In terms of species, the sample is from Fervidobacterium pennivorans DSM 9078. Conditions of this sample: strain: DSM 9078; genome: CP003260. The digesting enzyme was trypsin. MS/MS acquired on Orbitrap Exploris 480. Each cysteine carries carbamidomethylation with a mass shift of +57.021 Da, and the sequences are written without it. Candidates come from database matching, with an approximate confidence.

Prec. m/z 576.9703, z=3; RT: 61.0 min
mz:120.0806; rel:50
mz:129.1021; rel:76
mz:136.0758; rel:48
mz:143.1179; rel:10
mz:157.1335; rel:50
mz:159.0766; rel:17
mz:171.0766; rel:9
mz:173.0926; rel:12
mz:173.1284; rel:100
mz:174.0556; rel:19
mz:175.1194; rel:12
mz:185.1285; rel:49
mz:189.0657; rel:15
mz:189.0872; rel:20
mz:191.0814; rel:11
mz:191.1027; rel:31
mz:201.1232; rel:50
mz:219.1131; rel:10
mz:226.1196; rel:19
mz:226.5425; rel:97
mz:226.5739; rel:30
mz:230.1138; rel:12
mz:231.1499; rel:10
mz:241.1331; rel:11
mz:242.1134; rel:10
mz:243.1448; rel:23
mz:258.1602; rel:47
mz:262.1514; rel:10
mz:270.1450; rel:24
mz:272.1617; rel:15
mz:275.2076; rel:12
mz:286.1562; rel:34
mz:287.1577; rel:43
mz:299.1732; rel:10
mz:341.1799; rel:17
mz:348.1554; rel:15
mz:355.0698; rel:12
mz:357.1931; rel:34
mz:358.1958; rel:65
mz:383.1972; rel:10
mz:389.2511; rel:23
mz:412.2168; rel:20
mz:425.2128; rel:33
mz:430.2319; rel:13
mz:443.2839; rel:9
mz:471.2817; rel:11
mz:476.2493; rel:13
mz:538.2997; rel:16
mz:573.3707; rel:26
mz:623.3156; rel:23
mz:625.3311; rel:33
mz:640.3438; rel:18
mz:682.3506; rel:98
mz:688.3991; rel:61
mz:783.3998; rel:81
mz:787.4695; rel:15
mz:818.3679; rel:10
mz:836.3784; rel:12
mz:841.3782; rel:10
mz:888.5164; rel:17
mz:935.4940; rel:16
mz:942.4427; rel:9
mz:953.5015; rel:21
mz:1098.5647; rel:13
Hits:
1. KFAEFW[+31.9898]TVDAINKK - 90%
Modifications: dioxidation on W6
Calculated mass: 1727.8883 Da
Matched intensity: 24%
Protein: ABC-type dipeptide transport system, periplasmic component (Ferpe_1837, H9UEE5)
Location: 194-207
Protein's organism: Fervidobacterium pennivorans
Precursor neutral mass: 1727.889 Da
Matched peaks:
275.2076 y2
389.2511 y3
573.3707 y5
688.3991 y6
787.4695 y7
888.5164 y8
476.2493 b4
623.3156 b5
841.3782 b6
942.4427 b7
129.1021 y1-H2O
258.1602 b2-H2O
230.1138 b4-NH3++
299.1732 internal-AIN
348.1554 internal-FAE
120.0806 immonium F